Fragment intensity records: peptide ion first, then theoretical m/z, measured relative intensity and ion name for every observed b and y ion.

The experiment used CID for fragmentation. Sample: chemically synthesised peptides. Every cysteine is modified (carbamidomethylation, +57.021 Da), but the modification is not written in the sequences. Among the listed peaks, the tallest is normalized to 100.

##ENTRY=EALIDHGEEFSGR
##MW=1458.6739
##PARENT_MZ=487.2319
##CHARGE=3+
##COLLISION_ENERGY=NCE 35
|m/z (Th)|RA|Annotation|
|---:|---:|---:|
|517.220|100|y9²⁺|
|573.762|33|y10²⁺|
|466.241|20|y4|
|319.172|17|y3|
|595.283|10|y5|
|630.304|9|y11²⁺|
|233.624|8|y4²⁺|
|232.140|8|y2|
|298.145|4|y5²⁺|
|459.707|4|y8²⁺|
|201.087|1|b2|
|391.177|1|y7²⁺|
|571.262|1|b10²⁺|
|665.823|1|y12²⁺|
|427.255|1|b4|
|314.171|1|b3|
|614.778|1|b11²⁺|
|781.348|1|y7|
|175.119|1|y1|
|340.174|1|b6²⁺|
|497.727|1|b9²⁺|
|865.405|1|b8|
|994.448|1|b9|
|679.341|1|b6|

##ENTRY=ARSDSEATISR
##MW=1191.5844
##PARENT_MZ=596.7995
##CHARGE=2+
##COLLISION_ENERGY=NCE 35
|m/z (Th)|RA|Annotation|
|---:|---:|---:|
|763.394|100|y7|
|430.204|92|b4|
|547.320|60|y5|
|965.453|45|y9|
|646.279|32|b6|
|931.448|18|b9|
|818.364|17|b8|
|1018.480|14|b10|
|878.421|13|y8|
|476.283|11|y4|
|676.362|11|y6|
|228.146|10|b2|
|717.316|9|b7|
|262.151|7|y2|
|375.235|7|y3|
|175.119|7|y1|
|561.281|6|y10²⁺|
|315.178|5|b3|
|517.237|4|b5|
|409.686|2|b8²⁺|
|509.744|2|b10²⁺|
|359.162|2|b7²⁺|
|466.228|1|b9²⁺|
|323.643|1|b6²⁺|
|483.230|1|y9²⁺|
|274.164|1|y5²⁺|
|259.122|1|b5²⁺|
|338.685|1|y6²⁺|

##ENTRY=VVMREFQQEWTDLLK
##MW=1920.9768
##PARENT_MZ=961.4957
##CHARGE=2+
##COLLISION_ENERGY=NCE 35
|m/z (Th)|RA|Annotation|
|---:|---:|---:|
|1147.556|100|b9|
|775.359|74|b12²⁺|
|775.435|74|y6|
|1549.710|70|b12|
|890.455|53|b7|
|1018.514|43|b8|
|1333.636|38|b10|
|1662.794|36|b13|
|1775.879|32|b14|
|667.322|30|b10²⁺|
|1434.683|30|b11|
|762.397|27|b6|
|831.901|22|b13²⁺|
|373.281|22|y3|
|888.443|19|b14²⁺|
|488.308|19|y4|
|904.477|19|y7|
|589.356|17|y5|
|574.282|16|b9²⁺|
|1160.595|15|y9|
|862.427|13|y13²⁺|
|717.845|13|b11²⁺|
|615.328|12|b5|
|1307.663|11|y10|
|486.286|10|b4|
|911.961|9|y14²⁺|
|1032.536|7|y8|
|1436.706|7|y11|
|509.761|6|b8²⁺|
|654.335|4|y10²⁺|
|1592.807|3|y12|
|330.185|3|b3|
|452.742|2|y7²⁺|
|1723.847|1|y13|

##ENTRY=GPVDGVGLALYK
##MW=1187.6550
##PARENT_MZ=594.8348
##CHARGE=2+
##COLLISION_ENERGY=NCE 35
|m/z (Th)|RA|Annotation|
|---:|---:|---:|
|664.403|100|y6|
|935.520|73|y9|
|820.493|50|y8|
|525.267|27|b6|
|369.177|25|b4|
|494.297|23|y4|
|763.471|17|y7|
|1034.588|17|y10|
|310.176|15|y2|
|423.260|14|y3|
|879.493|14|b10|
|254.150|11|b3|
|607.381|11|y5|
|566.324|10|y11²⁺|
|1042.557|8|b11|
|766.409|8|b9|
|695.372|7|b8|
|426.198|5|b5|
|582.288|4|b7|
|517.798|4|y10²⁺|
|468.263|1|y9²⁺|
|382.239|1|y7²⁺|
|332.705|1|y6²⁺|
|1131.641|1|y11|